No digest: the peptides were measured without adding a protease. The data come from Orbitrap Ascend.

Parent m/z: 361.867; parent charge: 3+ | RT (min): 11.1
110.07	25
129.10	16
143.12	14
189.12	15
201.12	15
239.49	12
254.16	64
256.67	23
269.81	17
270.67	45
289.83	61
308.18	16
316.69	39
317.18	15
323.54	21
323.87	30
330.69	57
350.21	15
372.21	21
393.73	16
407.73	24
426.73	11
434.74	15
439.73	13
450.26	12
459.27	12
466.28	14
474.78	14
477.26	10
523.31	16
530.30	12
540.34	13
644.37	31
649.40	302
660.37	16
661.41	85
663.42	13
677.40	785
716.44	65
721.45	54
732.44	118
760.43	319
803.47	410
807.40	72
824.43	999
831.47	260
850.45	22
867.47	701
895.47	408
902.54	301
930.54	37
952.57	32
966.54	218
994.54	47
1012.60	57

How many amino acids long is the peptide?
The peptide is 9 residues long.

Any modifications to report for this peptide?
Yes, the peptide is modified: oxidation on M6.

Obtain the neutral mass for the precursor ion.
The neutral mass is 1082.579 Da, from (m/z − 1.00728) × 3.

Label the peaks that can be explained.
824.43 b6, 677.40 b5, 867.47 a7, 895.47 b7, 760.43 b6-CH4SO, 649.40 a5, 831.47 b7-CH4SO, 966.54 a8, 807.40 b6-NH3, 330.69 b5-NH3++, 994.54 b8, 270.67 b4++, 930.54 b8-CH4SO, 110.07 imm. H, 660.37 b5-NH3, 523.31 b4-NH3, 189.12 y2, 439.73 b7-NH3++, 540.34 b4

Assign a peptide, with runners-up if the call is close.
RLRNHM[Oxidation]AVA, 98%

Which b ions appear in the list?
b4, b5, b6, b7 and b8.

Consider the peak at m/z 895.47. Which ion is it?
m/z 895.47 is due to b7, that is, the first 7 residues (RLRNHMA), charge 1+.

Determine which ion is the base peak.
At m/z 824.43: b6, corresponding to the first 6 residues (RLRNHM), charge 1+.